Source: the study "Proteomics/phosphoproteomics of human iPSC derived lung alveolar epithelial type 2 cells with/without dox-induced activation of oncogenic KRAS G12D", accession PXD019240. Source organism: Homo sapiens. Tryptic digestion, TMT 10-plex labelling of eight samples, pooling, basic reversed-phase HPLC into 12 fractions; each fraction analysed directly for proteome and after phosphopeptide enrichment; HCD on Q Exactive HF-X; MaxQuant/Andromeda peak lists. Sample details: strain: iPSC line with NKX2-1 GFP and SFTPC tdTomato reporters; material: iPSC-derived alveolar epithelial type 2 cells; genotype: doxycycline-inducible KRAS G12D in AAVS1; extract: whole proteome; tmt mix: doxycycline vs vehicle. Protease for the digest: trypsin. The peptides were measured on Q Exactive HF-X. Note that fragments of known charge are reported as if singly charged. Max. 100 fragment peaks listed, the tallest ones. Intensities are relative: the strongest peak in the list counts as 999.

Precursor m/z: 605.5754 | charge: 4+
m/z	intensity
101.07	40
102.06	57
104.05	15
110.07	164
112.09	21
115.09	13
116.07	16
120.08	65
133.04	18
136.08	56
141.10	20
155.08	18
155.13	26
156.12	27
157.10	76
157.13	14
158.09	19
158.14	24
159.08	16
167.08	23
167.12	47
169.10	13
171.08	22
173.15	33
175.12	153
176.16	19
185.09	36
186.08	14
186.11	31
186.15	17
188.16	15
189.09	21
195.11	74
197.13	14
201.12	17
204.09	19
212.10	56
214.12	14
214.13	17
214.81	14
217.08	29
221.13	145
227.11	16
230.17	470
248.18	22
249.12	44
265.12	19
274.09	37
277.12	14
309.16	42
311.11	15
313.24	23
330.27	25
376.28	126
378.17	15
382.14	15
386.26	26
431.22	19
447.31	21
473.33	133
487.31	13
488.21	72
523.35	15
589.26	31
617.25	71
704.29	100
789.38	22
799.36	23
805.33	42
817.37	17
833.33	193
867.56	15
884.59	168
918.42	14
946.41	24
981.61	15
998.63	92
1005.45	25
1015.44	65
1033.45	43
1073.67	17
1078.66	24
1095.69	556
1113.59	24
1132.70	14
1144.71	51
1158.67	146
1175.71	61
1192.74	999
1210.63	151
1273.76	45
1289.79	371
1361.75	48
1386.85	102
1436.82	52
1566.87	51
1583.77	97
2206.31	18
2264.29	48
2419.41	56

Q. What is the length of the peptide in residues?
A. It has 20 residues.

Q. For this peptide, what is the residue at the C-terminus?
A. The residue is arginine (R).

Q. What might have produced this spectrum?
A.
1. TDSREDEISPPPPNPVVK(tmt)GR, confident

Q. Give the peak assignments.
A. 175.12 -> y1 +R, 884.59 -> y6, 998.63 -> y7 +N, 1095.69 -> y8 +P, 1192.74 -> y9 +P, 1289.79 -> y10 +P, 1386.85 -> y11 +P, 217.08 -> b2 +TD, 589.26 -> b5 +SRE, 704.29 -> b6 +D, 833.33 -> b7 +E, 946.41 -> b8 +I, 1033.45 -> b9 +S, 158.09 -> y1-17, 214.13 -> y2-18, 867.56 -> y6-17, 981.61 -> y7-17, 1078.66 -> y8-17, 1175.71 -> y9-17, 1015.44 -> b9-18, 189.09 -> a2, 805.33 -> a7, 918.42 -> a8, 1005.45 -> a9, 157.10 -> int SP-28, 167.08 -> int SP-18, 167.12 -> int PP-28, 185.09 -> int SP, 195.11 -> int PP, 197.13 -> int PV, 201.12 -> int IS, 212.10 -> int PN, 309.16 -> int PPN, 488.21 -> int DSRE, 102.06 -> imm. E, 112.09 -> imm. R-17, 230.17 -> cleaved tag